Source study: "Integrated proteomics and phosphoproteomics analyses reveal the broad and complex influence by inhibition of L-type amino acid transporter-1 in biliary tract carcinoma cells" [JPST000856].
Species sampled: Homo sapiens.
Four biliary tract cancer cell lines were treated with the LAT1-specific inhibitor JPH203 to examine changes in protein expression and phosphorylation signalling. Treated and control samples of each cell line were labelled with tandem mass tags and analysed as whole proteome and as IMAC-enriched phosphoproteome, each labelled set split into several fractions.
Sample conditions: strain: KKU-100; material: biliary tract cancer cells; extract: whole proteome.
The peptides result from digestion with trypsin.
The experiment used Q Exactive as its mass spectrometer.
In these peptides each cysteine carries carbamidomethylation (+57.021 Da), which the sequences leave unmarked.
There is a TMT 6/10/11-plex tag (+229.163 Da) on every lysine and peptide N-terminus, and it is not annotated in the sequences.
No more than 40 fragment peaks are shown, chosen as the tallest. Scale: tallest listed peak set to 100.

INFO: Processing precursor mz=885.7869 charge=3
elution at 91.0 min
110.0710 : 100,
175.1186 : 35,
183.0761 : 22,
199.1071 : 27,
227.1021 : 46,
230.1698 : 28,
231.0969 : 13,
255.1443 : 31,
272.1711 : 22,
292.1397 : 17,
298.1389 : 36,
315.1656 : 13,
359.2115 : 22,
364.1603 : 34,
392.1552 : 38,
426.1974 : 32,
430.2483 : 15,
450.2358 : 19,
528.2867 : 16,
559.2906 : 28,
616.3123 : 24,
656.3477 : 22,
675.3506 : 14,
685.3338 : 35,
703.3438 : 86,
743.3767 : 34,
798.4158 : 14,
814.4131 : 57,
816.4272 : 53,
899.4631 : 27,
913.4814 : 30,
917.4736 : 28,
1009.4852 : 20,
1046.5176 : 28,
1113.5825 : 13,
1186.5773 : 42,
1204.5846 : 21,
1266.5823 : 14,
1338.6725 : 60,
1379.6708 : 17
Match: EAEGSLTEASLPEAQVASGAGAGAPR
P(correct): 0.99
Modified residues: only the fixed ones
Chemical formula: C108[13C]4H184N31[15N]O42
Share of listed intensity explained: 76%
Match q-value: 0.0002
Observed mass: 2654.339 Da
Residues the ladder does not order: A9-S10, P12-Q15, G19-A20, G21-A24
Explained peaks:
| m/z | ion |
|---|---|
| 703.3438 | b5 |
| 1338.6725 | y15 |
| 814.4131 | y10 |
| 816.4272 | b6 |
| 227.1021 | internal-PE |
| 1186.5773 | b10-H2O |
| 298.1389 | internal-PEA |
| 685.3338 | b5-H2O |
| 175.1186 | y1 |
| 743.3767 | y9 |
| 426.1974 | internal-PEAQ |
| 255.1443 | y2-NH3 |
| 913.4814 | y11 |
| 917.4736 | b7 |
| 230.1698 | cleaved tag |
| 1046.5176 | b8 |
| 559.2906 | b3 |
| 199.1071 | internal-PE-CO |
| 899.4631 | b7-H2O |
| 616.3123 | b4 |
| 656.3477 | y8 |
| 359.2115 | b1 |
| 272.1711 | y2 |
| 1204.5846 | b10 |
| 528.2867 | y6 |
| 430.2483 | b2 |
| 675.3506 | a5 |
| 798.4158 | b6-H2O |
| 315.1656 | internal-VASG |
| 231.0969 | internal-TE |